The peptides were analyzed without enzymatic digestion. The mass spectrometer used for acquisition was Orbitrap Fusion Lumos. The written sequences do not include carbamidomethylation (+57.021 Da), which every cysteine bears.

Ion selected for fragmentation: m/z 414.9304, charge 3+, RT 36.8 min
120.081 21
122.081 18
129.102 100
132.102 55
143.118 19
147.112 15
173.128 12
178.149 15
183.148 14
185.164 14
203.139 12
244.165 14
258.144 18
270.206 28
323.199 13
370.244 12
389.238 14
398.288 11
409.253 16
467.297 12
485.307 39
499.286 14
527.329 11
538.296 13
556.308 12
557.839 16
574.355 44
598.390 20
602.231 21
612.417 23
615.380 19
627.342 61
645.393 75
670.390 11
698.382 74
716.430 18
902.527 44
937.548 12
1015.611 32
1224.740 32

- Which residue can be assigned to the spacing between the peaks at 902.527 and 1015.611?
  The gap comes to 113.084. The residue that fits is leucine or isoleucine (L/I), residue mass 113.084.

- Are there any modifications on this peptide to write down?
  No.

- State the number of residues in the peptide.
  12 residues.

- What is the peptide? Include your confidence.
  KVLGSIAGKLEK
Certainty: 99%

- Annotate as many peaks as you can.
  147.112: y1, 389.238: y3, 574.355: y5, 645.393: y6, 323.199: y6++, 902.527: y9, 1015.611: y10, 557.839: y11++, 485.307: b5, 598.390: b6, 129.102: y1-H2O, 258.144: y2-H2O, 467.297: b5-H2O, 409.253: p-NH3+++, 370.244: int IAGK

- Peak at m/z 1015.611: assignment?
  The peak at m/z 1015.611 belongs to y10, i.e. the last 10 residues (LGSIAGKLEK), charge 1+.